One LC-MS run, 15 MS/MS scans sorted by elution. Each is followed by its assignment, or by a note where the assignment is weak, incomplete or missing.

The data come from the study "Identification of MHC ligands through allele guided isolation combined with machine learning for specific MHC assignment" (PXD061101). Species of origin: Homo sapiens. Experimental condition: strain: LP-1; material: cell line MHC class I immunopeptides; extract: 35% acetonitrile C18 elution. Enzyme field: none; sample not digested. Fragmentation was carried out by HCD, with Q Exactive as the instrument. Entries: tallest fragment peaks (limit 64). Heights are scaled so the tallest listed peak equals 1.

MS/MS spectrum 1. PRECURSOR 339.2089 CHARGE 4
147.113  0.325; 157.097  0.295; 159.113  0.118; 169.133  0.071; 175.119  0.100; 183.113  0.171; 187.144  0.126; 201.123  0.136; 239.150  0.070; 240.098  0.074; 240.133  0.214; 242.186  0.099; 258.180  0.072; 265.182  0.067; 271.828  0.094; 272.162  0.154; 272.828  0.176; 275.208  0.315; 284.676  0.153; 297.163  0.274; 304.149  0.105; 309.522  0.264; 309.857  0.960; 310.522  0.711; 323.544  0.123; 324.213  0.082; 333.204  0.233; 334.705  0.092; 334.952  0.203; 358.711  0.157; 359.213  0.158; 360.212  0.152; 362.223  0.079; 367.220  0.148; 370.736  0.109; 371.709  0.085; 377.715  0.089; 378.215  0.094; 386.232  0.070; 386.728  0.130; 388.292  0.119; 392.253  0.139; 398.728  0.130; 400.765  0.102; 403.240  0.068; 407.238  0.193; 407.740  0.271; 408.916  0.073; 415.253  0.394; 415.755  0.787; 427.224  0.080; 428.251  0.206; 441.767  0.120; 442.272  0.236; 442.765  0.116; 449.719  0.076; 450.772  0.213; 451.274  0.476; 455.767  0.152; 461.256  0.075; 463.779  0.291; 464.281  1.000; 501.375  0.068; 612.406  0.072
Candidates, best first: no reliable match
Measured neutral mass: 1352.806 Da

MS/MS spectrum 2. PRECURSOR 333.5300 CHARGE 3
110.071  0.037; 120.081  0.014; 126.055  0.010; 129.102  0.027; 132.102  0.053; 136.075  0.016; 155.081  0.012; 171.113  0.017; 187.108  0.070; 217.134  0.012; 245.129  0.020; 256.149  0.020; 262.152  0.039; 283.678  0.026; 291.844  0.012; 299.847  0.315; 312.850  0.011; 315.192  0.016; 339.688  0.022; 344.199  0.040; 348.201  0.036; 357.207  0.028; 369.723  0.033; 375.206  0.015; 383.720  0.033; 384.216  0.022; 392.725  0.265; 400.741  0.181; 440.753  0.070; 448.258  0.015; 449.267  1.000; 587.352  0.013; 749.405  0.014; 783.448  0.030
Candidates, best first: {"TPGRVREAL": "very high"}
Precursor mass error: +1.3 ppm | Measured neutral mass: 997.568 Da
Assigned peaks:
y1: 132.102
internal PG: 155.081
a2: 171.113
y8^3: 299.847
y7^2: 400.741
y8-17^2: 440.753
y8^2: 449.267
y5: 587.352
y7-17: 783.448

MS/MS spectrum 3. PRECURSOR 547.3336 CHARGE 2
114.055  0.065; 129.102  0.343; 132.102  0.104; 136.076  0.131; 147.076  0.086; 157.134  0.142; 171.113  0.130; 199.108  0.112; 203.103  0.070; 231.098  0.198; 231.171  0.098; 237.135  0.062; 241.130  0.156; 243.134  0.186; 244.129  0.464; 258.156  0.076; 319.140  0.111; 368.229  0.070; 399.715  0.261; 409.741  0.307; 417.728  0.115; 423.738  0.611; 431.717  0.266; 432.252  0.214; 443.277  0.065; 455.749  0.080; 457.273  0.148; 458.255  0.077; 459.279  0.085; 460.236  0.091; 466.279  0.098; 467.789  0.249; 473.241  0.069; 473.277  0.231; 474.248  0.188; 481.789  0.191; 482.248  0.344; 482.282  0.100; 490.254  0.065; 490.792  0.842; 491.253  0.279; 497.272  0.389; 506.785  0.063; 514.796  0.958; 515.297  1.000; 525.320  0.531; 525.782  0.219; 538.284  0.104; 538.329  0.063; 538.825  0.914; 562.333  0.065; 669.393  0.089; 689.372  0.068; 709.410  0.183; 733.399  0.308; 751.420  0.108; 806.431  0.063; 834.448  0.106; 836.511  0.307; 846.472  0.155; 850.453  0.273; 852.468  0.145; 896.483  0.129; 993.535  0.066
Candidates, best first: {"TRAQRLHVL": "moderate"}
Measured neutral mass: 1092.653 Da
Assigned peaks:
y1: 132.102
y2: 231.171
b2-17: 241.130
b2: 258.156
y3: 368.229
b7-17^2: 423.738
b7^2: 432.252
b8-17^2: 473.277
b8^2: 481.789
precursor-18^2: 538.329
precursor-17^2: 538.825
b6-17: 709.410
y7: 836.511
b7-17: 846.472

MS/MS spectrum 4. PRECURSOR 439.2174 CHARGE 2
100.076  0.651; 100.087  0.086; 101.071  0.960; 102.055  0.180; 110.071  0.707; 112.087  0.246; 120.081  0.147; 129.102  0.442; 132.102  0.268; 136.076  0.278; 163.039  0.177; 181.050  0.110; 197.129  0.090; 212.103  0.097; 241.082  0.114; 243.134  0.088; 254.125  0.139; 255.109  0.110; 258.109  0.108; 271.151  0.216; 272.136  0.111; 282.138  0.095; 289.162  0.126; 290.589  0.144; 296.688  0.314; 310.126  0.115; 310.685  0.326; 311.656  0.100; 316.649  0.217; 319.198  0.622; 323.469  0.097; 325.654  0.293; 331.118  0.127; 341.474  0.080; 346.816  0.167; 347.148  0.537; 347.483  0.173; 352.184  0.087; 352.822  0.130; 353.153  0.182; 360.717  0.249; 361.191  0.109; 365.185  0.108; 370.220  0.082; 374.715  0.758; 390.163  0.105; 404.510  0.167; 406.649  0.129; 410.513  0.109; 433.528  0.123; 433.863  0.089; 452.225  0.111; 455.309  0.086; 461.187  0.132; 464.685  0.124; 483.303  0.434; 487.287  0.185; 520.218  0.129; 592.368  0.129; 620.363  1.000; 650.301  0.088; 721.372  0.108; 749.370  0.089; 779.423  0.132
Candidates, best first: unknown
Measured neutral mass: 876.420 Da

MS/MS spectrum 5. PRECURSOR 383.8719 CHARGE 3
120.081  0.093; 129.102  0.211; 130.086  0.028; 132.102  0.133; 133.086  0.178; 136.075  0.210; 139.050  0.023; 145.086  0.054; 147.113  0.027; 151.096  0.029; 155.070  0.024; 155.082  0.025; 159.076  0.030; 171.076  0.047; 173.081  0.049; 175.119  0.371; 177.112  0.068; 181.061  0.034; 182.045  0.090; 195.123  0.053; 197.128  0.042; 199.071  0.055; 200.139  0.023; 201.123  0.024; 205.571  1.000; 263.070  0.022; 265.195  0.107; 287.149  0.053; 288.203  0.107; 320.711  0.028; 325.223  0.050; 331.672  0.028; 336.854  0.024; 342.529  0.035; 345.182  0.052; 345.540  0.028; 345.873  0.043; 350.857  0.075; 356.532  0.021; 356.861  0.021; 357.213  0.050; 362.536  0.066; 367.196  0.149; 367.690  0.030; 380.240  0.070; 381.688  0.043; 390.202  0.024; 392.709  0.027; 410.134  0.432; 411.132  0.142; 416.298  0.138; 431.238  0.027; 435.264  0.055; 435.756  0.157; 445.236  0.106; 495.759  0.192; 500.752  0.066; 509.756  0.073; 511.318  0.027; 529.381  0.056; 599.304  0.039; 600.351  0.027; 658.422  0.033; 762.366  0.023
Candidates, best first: {"DM[Oxidation]QTEIKLR": "high"}
Precursor mass error: +6.9 ppm | Measured neutral mass: 1148.594 Da
Assigned peaks:
y1: 175.119
b2-64: 199.071
y3-17^2: 200.139
b2: 263.070
y4^2: 265.195
y2: 288.203
y5-18^2: 320.711
precursor-64^3: 362.536
y6^2: 380.240
y3: 416.298
y7-18^2: 435.264
y7-17^2: 435.756
y4: 529.381
y5: 658.422

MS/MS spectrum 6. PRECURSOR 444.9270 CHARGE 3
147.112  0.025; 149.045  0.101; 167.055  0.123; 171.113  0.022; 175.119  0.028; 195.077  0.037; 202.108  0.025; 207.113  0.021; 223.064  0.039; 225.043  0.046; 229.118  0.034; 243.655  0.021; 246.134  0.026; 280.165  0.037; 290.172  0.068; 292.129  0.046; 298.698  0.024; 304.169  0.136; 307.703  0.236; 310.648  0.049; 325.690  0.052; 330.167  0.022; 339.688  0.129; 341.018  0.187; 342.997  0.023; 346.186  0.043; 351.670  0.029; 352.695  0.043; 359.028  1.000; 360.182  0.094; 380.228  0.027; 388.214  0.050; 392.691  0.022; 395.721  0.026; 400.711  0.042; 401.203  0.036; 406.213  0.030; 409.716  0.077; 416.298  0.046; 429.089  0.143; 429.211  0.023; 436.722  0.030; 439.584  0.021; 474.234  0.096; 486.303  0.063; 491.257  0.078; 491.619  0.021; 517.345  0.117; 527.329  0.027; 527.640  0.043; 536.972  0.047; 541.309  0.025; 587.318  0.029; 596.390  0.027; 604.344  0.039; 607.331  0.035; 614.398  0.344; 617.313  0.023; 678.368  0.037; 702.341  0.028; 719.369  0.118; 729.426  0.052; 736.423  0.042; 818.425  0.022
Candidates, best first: {"KAYQIDPTLRK": "very high"}
Precursor mass error: +2.3 ppm | Measured neutral mass: 1331.759 Da
Assigned peaks:
y1: 147.112
b4^2: 246.134
y5-18^2: 298.698
y5^2: 307.703
y3: 416.298
b4-17: 474.234
b4: 491.257
y4: 517.345
b5-17: 587.318
y5-18: 596.390
b5: 604.344
y5: 614.398
b6-17: 702.341
b6: 719.369
y6: 729.426

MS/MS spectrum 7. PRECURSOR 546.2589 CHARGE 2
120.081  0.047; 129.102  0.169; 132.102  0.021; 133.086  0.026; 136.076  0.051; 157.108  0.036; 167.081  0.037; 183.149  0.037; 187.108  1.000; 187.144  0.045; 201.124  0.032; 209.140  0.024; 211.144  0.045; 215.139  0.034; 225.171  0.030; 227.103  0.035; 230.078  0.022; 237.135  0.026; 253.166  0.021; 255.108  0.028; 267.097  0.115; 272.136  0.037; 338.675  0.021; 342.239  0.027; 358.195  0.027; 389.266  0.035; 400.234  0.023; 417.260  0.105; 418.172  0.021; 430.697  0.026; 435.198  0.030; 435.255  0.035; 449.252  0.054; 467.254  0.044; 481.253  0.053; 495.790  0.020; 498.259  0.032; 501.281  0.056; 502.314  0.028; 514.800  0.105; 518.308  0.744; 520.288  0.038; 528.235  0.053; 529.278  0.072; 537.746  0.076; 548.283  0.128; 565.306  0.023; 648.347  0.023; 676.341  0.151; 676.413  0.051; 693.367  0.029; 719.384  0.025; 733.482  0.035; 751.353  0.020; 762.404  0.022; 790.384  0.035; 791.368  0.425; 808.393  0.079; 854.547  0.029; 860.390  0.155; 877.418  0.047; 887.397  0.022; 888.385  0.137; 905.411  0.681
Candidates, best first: {"DRYLQDNPA": "high"}
Precursor mass error: -1.0 ppm | Measured neutral mass: 1090.503 Da
Assigned peaks:
imm(Y): 136.076
y2: 187.108
internal DN: 230.078
b2-17: 255.108
b2: 272.136
b5^2: 338.675
b3-17: 418.172
b3: 435.198
a4: 520.288
precursor-17^2: 537.746
b4: 548.283
a5: 648.347
b5: 676.341
b6: 791.368
a7: 877.418
b7-18: 887.397
b7-17: 888.385
b7: 905.411

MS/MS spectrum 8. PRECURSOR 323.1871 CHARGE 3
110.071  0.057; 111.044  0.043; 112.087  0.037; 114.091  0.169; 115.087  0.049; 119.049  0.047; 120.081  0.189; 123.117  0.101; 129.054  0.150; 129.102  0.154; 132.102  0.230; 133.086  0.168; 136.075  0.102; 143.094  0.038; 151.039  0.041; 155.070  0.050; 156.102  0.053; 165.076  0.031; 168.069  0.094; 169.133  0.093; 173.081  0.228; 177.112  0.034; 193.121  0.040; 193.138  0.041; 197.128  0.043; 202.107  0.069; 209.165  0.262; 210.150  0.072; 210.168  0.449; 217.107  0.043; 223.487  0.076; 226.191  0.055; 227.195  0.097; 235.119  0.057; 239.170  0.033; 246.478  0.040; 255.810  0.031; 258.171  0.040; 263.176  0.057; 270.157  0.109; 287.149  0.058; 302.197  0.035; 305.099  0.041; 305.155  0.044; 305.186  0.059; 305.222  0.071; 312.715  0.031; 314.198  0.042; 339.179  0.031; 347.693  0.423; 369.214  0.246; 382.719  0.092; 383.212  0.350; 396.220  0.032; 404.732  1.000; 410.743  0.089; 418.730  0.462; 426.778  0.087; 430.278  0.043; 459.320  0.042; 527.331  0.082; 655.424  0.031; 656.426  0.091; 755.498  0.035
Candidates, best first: {"FRAYRAAL": "high"}
Precursor mass error: -0.5 ppm | Measured neutral mass: 966.539 Da
Assigned peaks:
imm(R-17): 112.087
y1-18: 114.091
imm(F): 120.081
y1: 132.102
imm(Y): 136.075
b2-17: 287.149
b5-17^2: 339.179
b5^2: 347.693
b6^2: 383.212
y7^2: 410.743
b7^2: 418.730
y4: 430.278

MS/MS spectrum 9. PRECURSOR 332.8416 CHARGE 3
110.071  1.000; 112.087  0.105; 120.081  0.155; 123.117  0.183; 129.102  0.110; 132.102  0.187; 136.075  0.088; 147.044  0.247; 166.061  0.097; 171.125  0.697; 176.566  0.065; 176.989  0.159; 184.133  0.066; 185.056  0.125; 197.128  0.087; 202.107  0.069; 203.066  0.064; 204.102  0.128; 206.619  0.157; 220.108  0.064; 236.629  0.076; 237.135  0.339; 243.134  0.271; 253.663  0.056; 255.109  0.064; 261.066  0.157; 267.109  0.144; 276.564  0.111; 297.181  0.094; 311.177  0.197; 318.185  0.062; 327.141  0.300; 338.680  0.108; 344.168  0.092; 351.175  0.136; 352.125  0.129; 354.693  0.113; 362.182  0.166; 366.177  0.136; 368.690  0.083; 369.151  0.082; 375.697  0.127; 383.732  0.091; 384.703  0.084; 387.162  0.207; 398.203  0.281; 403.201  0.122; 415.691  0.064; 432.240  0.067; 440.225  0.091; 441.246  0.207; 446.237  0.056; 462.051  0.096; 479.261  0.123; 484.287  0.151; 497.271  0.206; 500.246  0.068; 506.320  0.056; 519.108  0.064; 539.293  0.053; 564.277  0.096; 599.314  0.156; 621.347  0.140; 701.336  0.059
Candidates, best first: {"DDRIVHEL": "very high"}
Precursor mass error: -0.6 ppm | Measured neutral mass: 995.503 Da
Assigned peaks:
imm(H): 110.071
imm(R-17): 112.087
y1: 132.102
a2: 203.066
y2-18: 243.134
internal VHE: 366.177
b6^2: 368.690
b3-18: 369.151
y6^2: 383.732
b3: 387.162
y3: 398.203
y7-18^2: 432.240
y7^2: 441.246
y4-18: 479.261
internal DRIV: 484.287
y4: 497.271
b4: 500.246
internal RIVH: 506.320
b5: 599.314

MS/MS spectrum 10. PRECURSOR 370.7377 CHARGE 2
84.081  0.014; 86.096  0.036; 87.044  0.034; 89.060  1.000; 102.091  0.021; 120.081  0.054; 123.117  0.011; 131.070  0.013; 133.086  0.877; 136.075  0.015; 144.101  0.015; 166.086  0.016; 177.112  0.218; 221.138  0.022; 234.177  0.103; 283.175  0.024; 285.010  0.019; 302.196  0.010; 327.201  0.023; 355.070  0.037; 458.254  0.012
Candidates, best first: none found
Measured neutral mass: 739.461 Da

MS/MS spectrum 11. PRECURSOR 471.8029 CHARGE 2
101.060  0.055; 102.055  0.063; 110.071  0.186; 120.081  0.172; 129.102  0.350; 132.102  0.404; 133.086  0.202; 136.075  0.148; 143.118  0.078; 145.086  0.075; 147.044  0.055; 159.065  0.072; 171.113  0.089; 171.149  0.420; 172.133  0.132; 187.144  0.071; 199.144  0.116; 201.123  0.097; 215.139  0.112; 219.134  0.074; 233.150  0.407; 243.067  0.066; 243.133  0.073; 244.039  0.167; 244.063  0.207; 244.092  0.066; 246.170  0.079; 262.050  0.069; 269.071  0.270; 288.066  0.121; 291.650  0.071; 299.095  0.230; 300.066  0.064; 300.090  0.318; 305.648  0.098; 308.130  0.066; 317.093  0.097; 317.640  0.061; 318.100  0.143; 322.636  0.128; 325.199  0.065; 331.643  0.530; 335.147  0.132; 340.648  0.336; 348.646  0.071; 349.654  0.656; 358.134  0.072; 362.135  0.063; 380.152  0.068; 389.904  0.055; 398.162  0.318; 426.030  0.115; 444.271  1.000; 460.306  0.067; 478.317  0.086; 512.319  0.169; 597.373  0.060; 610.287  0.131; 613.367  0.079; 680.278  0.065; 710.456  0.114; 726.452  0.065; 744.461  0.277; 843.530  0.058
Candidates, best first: {"VVKNVGLTL": "high"}
Precursor mass error: +0.3 ppm | Measured neutral mass: 941.591 Da
Assigned peaks:
y1: 132.102
a2: 171.149
b2: 199.144
y2-18: 215.139
y2: 233.150
b6: 597.373
b7: 710.456
y7-18: 726.452
y7: 744.461
y8: 843.530

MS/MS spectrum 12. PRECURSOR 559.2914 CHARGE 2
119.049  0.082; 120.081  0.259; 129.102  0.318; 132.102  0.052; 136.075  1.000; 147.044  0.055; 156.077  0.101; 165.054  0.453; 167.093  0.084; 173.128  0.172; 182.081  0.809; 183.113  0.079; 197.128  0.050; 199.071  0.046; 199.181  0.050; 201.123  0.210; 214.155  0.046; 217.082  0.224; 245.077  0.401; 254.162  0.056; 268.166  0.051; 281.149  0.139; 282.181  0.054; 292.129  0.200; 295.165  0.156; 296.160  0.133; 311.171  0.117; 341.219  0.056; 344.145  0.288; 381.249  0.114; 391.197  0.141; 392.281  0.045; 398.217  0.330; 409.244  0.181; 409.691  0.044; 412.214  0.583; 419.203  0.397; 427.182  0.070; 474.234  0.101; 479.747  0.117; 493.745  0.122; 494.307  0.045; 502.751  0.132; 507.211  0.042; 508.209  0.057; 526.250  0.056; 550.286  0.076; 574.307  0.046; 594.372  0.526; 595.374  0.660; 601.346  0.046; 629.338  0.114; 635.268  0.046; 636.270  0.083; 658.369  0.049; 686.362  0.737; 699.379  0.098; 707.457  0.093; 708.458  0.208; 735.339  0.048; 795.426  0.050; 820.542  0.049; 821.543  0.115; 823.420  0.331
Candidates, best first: {"RFDPLGHYL": "high"}
Precursor mass error: -3.0 ppm | Measured neutral mass: 1116.568 Da
Assigned peaks:
imm(F): 120.081
y1: 132.102
imm(Y): 136.075
internal PLG: 268.166
y2: 295.165
b7^2: 412.214
b3: 419.203
b8^2: 493.745
precursor-18^2: 550.286
a5: 601.346
b5: 629.338
a6: 658.369
b6: 686.362
y6: 699.379
a7: 795.426
b7: 823.420

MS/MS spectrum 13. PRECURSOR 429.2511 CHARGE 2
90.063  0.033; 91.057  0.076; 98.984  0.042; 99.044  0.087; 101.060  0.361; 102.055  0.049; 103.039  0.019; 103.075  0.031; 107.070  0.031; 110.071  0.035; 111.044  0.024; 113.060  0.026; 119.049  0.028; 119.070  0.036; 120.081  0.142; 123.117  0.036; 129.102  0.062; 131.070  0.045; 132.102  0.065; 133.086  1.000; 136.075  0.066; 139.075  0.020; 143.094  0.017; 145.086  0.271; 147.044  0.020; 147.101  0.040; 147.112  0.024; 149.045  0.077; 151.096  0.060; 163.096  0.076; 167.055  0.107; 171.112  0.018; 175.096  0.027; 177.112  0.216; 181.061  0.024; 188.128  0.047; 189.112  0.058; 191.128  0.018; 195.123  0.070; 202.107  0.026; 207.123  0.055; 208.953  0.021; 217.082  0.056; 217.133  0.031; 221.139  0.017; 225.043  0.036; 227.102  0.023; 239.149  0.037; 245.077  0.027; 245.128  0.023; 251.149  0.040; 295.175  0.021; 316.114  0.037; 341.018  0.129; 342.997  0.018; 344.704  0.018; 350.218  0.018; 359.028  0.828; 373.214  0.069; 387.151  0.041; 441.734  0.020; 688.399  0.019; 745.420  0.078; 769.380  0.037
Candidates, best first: unknown
Measured neutral mass: 856.488 Da

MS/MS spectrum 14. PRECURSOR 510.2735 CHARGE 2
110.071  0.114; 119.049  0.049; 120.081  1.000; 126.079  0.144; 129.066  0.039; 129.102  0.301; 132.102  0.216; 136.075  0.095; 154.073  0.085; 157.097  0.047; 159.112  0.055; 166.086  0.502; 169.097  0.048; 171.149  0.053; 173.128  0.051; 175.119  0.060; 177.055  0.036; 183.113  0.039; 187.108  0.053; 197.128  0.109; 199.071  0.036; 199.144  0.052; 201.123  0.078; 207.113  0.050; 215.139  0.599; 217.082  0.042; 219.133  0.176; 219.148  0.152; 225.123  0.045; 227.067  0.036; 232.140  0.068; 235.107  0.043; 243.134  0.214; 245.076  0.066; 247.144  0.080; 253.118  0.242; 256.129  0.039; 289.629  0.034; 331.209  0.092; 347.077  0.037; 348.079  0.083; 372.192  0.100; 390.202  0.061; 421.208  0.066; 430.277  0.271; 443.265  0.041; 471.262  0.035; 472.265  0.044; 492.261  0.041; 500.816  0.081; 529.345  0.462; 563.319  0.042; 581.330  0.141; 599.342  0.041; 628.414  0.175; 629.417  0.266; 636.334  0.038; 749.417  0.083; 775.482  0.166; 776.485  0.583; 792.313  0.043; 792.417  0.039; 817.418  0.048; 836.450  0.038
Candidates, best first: {"EDLKLPASF": "high"}
Precursor mass error: -1.0 ppm | Measured neutral mass: 1018.532 Da
Assigned peaks:
imm(F): 120.081
y1: 166.086
a2: 217.082
b2-18: 227.067
y2-18: 235.107
b2: 245.076
y2: 253.118
internal PAS: 256.129
y4: 421.208
b5-18: 581.330
b5: 599.342
b7-18: 749.417
b8-18: 836.450
Probably mixed in: EIFVVVVGR (2+, m/z 509.31): y1 175.119, y2 232.140, b2 243.134, y3 331.209, b3 390.202, y4 430.277, y5 529.345, y6 628.414, y7 775.482

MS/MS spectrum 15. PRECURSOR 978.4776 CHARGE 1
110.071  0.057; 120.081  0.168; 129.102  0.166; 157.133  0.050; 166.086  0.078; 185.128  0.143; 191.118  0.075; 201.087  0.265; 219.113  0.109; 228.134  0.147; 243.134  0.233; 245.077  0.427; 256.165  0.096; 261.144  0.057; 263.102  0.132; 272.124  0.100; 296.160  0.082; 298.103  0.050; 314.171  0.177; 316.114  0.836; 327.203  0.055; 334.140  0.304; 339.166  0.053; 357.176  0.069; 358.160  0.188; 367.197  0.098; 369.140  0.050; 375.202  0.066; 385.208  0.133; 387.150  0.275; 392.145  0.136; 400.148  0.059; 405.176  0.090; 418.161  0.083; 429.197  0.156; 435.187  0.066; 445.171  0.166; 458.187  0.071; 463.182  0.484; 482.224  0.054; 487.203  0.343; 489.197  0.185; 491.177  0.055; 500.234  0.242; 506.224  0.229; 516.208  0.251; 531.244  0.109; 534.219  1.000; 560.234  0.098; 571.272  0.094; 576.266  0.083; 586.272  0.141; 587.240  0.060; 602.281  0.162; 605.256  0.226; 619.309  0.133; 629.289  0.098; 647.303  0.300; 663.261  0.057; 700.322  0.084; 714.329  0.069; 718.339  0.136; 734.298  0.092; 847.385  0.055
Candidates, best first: {"AFDEAIAEL": "high"}
Precursor mass error: -0.3 ppm | Measured neutral mass: 977.470 Da
Assigned peaks:
imm(F): 120.081
a2: 191.118
b2: 219.113
y2-18: 243.134
internal AIA: 256.165
y2: 261.144
internal DEA-18: 298.103
y3-18: 314.171
internal DEA: 316.114
b3: 334.140
internal EAIA: 385.208
internal FDE: 392.145
internal DEAI: 429.197
a4: 435.187
b4-18: 445.171
b4: 463.182
a5: 506.224
b5-18: 516.208
b5: 534.219
a6: 619.309
b6-18: 629.289
b6: 647.303
b7-18: 700.322
b7: 718.339
b8: 847.385